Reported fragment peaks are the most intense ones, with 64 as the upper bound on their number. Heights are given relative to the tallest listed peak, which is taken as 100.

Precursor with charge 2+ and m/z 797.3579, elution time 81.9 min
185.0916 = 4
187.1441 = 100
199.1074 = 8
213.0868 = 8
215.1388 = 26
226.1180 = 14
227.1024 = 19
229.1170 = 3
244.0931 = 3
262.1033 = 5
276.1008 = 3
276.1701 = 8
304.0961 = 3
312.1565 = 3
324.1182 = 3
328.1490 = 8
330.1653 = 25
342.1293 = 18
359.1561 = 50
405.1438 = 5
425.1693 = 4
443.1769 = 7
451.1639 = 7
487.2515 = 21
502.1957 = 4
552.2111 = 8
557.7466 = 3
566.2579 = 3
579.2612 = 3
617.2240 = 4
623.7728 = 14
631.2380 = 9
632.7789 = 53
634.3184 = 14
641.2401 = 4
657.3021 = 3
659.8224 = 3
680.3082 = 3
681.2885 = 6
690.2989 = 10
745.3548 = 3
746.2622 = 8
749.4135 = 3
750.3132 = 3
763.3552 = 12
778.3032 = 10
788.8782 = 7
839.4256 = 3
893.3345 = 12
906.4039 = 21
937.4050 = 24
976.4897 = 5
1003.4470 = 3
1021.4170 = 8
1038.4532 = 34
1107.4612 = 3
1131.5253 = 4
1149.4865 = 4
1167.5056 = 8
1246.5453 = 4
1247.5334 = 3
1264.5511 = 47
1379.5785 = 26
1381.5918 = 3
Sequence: TIDPETC(pam)EFKPQD - 0.90
Chemical formula: C68H104N16O26S
Calculated monoisotopic mass: 1592.7028 Da
Precursor mass error: -1.0 ppm
Intensity explained: 86%
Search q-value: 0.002
Protein's organism: Aquifex aeolicus
Order taken from the database: T1-I2, Q12-D13
Peak annotations:
  187.1441 a2
  632.7789 y10++
  359.1561 y3
  1264.5511 y10
  1038.4532 y8
  1379.5785 y11
  215.1388 b2
  330.1653 b3
  937.4050 y7
  487.2515 y4
  227.1024 internal PE
  342.1293 y3-NH3
  226.1180 internal PQ
  634.3184 y5
  623.7728 y10-H2O++
  763.3552 y6
  690.2989 y11++
  778.3032 internal PETC(pam)EF
  631.2380 internal PETC(pam)E
  276.1701 internal FK
  328.1490 internal PET
  1167.5056 y9
  199.1074 internal PE-CO
  552.2111 internal TC(pam)EF
  213.0868 internal DP
  451.1639 internal C(pam)EF
  443.1769 internal DPET
  681.2885 y11-H2O++
  405.1438 internal ETC(pam)
  262.1033 y2
  1246.5453 y10-H2O
  185.0916 internal DP-CO
  502.1957 internal PETC(pam)
  1149.4865 y9-H2O
  304.0961 internal C(pam)E
  1247.5334 y10-NH3
  1107.4612 b9
  276.1008 internal TC(pam)
  229.1170 internal ID
  312.1565 b3-H2O
  244.0931 y2-H2O
  745.3548 y6-H2O
  579.2612 internal C(pam)EFK
  657.3021 b6

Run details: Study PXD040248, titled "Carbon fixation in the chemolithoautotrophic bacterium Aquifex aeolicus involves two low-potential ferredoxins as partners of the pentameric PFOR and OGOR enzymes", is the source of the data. Sampled organism(s): Aquifex aeolicus. Sample details: strain: VF5; material: cells; medium: SME mineral medium with H2/CO2 and thiosulfate; time: late exponential phase; extract: soluble fraction. Digestion: trypsin. Measured on Q Exactive (HCD).